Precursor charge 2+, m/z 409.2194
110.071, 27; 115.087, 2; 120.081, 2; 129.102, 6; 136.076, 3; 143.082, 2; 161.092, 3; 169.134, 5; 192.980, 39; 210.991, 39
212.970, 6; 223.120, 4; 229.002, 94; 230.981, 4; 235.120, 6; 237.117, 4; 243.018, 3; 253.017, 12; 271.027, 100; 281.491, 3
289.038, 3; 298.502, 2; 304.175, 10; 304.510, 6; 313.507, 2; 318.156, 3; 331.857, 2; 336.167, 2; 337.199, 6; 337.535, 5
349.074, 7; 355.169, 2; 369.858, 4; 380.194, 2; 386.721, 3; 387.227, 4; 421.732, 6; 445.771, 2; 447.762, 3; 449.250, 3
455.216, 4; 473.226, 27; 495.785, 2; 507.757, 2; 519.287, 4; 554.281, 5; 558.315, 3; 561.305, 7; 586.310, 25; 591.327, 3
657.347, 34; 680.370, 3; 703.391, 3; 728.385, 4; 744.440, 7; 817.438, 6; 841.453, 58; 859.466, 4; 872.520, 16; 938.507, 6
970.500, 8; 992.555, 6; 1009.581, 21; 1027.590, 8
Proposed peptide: HPTHLAAA
Match confidence: 99%
Competing matches: -
Modified residues: none
Theoretical neutral mass: 816.4242 Da
Error: +0.0 ppm
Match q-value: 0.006
Species: Homo sapiens
Order not shown by the fragments: none
Fragment matches: 110.071 imm(H); 143.082 y2-H2O; 161.092 y2; 235.120 b2; 237.117 b4^2; 318.156 b3-H2O; 336.167 b3; 449.250 int. PTHL; 455.216 b4-H2O; 473.226 b4; 558.315 a5; 586.310 b5; 591.327 int. PTHLAA; 657.347 b6; 680.370 y7; 728.385 b7; 817.438 precursor

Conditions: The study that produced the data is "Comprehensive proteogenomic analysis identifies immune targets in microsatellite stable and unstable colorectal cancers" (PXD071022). The biological source of the sample is Homo sapiens. No protease was added before measurement. The instrument in this experiment was Orbitrap Ascend.